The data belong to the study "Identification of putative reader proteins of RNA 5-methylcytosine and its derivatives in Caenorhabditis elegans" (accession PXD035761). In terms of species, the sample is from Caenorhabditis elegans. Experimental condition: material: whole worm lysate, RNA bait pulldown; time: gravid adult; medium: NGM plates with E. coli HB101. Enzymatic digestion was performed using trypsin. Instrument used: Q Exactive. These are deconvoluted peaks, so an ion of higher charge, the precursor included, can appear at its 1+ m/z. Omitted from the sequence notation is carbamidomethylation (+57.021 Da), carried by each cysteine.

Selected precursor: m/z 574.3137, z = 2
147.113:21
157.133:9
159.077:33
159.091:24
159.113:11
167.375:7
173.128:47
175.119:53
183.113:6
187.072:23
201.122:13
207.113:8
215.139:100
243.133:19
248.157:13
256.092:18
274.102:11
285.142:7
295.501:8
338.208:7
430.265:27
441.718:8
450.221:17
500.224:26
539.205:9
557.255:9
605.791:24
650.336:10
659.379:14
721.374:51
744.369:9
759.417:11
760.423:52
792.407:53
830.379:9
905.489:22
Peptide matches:
* EIIAATVSSEK (prob. 0.99)
Calculated monoisotopic mass: 1146.6132 Da
Precursor mass error: -0.3 ppm
Intensity explained: 38%
Backbone bonds with an ion: 6 of 10
Source protein: ATP-dependent DNA helicase (CELE_Y69H2.7, K8F7X9)
Position in protein: 80-90
Taxon: Caenorhabditis elegans
Residues whose order the peaks leave open: E1-I2, T6-V7, S8-E10
Fragment annotation:
147.113:21 <y1>
157.133:9 <?>
159.077:33 <?>
159.091:24 <?>
159.113:11 <?>
167.375:7 <?>
173.128:47 <?>
175.119:53 <?>
183.113:6 <?>
187.072:23 <?>
201.122:13 <?>
207.113:8 <?>
215.139:100 <a2>
243.133:19 <b2>
248.157:13 <?>
256.092:18 <?>
274.102:11 <?>
285.142:7 <?>
295.501:8 <?>
338.208:7 <b3-H2O>
430.265:27 <?>
441.718:8 <?>
450.221:17 <y4>
500.224:26 <?>
539.205:9 <?>
557.255:9 <?>
605.791:24 <?>
650.336:10 <y6>
659.379:14 <?>
721.374:51 <y7>
744.369:9 <?>
759.417:11 <?>
760.423:52 <?>
792.407:53 <y8>
830.379:9 <?>
905.489:22 <y9>